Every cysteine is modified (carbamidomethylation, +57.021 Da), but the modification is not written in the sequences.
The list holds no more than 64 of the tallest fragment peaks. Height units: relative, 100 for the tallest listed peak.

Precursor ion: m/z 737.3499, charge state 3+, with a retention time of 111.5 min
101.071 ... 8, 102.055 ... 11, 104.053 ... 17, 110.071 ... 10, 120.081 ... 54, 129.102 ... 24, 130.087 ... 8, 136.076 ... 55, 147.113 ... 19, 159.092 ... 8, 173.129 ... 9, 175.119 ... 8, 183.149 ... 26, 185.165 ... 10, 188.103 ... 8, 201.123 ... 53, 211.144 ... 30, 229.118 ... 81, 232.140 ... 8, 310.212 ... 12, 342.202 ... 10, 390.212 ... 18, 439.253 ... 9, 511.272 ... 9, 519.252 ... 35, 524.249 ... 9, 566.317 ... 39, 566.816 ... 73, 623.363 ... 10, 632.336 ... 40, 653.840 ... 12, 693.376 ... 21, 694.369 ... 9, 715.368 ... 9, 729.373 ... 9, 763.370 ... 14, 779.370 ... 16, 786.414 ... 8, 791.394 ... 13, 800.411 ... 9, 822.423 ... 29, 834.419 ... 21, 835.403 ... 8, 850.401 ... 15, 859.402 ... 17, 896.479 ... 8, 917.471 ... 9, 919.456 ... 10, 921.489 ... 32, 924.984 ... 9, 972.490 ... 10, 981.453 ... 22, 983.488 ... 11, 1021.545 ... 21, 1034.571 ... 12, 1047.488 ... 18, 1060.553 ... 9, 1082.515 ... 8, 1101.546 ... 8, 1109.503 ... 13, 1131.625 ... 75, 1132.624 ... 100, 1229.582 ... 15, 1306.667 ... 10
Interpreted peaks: imm(E) (102.055); imm(M) (104.053); y1 (175.119); y4 (390.212); y5 (519.252); y6 (632.336); y7 (763.370); y8 (834.419); b8 (859.402); b9 (972.490); y9 (981.453); b10 (1101.546); y11 (1109.503); b12 (1229.582)
Proposed sequence: MKDLNAADIEGAM(ox)AMIEGSAR
Probability correct: 55%
Alternative assignments: MKDLNAADIEGAMAM(ox)IEGSAR (40%)
Observed mass: 2209.028 Da
Another precursor seems to contribute: DLLPLVEGTTVSTK [z=2] - y1 (147.113); b2 (229.118); b3 (342.202); b4 (439.253); y7 (693.376); y8 (822.423); y9 (921.489); y10 (1034.571); y11 (1131.625)

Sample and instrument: The digest was prepared with trypsin. Instrument: Orbitrap Exploris 480; fragmentation: HCD.